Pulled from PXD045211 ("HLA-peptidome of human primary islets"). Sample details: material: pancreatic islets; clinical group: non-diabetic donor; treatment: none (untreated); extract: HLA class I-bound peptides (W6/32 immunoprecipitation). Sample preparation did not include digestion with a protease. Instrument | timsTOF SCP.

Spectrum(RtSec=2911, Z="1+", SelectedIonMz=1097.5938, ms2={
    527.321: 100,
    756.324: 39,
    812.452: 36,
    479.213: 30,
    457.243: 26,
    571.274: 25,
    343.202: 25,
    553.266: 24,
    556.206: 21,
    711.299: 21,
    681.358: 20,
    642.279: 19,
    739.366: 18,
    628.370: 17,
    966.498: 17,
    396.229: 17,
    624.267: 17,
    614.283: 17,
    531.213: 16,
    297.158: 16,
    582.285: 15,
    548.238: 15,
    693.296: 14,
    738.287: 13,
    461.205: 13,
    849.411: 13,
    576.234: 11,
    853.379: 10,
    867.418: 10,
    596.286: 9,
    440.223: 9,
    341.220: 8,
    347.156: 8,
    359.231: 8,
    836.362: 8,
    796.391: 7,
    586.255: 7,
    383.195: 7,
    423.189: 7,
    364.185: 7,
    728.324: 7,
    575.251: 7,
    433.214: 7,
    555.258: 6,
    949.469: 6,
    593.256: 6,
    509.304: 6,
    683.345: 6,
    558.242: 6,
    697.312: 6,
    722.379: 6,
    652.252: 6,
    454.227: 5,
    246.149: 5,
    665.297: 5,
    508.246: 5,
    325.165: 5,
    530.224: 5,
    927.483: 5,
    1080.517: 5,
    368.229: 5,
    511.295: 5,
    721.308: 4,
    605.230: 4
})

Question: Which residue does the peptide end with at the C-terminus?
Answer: The residue is leucine or isoleucine (L/I).

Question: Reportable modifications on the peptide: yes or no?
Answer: Nope.

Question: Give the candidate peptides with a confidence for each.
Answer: GLDPSTPAQVI
Match probability: 99%

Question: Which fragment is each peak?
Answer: y3 359.23 | y5 527.32 | y6 628.37 | y8 812.45 | y9 927.48 | b4 383.20 | b6 571.27 | b8 739.37 | b9 867.42 | b10 966.50 | y3-H2O 341.22 | b6-H2O 553.27 | b9-H2O 849.41 | b10-NH3 949.47 | int PAQ 297.16 | int PAQV 396.23 | int PSTPA 454.23 | int PSTPAQ 582.29
Further peaks fit a co-eluting peptide: SLYDYNPNL [z=1] - y2 246.15 | y3 343.20 | b3 364.19 | y4 457.24 | b4 479.21 | b5 642.28 | b6 756.32 | b7 853.38